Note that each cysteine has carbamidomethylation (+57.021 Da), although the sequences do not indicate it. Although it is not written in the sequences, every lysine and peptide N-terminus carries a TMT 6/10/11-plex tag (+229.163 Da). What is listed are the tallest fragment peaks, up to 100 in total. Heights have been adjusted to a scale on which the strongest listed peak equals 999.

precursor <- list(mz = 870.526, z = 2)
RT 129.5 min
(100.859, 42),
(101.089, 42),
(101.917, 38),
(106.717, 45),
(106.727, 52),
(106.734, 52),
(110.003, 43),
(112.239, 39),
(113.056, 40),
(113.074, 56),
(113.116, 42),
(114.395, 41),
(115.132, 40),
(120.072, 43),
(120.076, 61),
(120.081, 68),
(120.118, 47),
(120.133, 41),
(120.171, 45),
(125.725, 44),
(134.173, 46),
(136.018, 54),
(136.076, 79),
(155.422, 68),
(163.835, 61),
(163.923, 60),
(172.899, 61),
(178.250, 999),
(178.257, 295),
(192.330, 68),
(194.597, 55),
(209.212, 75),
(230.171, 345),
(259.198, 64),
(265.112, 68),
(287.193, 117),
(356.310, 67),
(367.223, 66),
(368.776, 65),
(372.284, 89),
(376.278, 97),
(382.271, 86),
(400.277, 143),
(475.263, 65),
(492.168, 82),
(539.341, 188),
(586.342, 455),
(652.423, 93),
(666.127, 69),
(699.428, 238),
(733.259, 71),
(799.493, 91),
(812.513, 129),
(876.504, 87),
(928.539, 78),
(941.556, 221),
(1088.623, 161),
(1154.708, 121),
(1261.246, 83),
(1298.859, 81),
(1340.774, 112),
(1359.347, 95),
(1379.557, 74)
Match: GIADLIEFLYK
Reliability: 99%
Modifications: only the fixed ones; Chemical formula: C78[13C]8H136N14[15N]2O21; Explained intensity: 45%; Bond coverage: 9 of 10; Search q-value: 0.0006; Taxon: Desulfitobacterium hafniense; Observed mass: 1739.037 Da; Cleavage: one end was not made by the enzyme; Order not fixed by the main ion series: A3-D4
Matched peaks: F immonium at 120.081, Y immonium at 136.076, cleaved tag at 230.171, a1 at 259.198, b1 at 287.193, a2 at 372.284, y1 at 376.278, b2-H2O at 382.271, b2 at 400.277, y2 at 539.341, b4 at 586.342, y3 at 652.423, b5 at 699.428, y4 at 799.493, b6 at 812.513, y5 at 928.539, b7 at 941.556, b8 at 1088.623, y7 at 1154.708, y9 at 1340.774

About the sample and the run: Origin (species): Desulfitobacterium hafniense DCB-2. The sample: strain: DCB-2; material: cells; extract: OFF-Gel peptide fraction; fraction: 02. Peptides were produced with trypsin as the protease. The peptide ions were fragmented by HCD; the mass spectrometer was Orbitrap Fusion Lumos.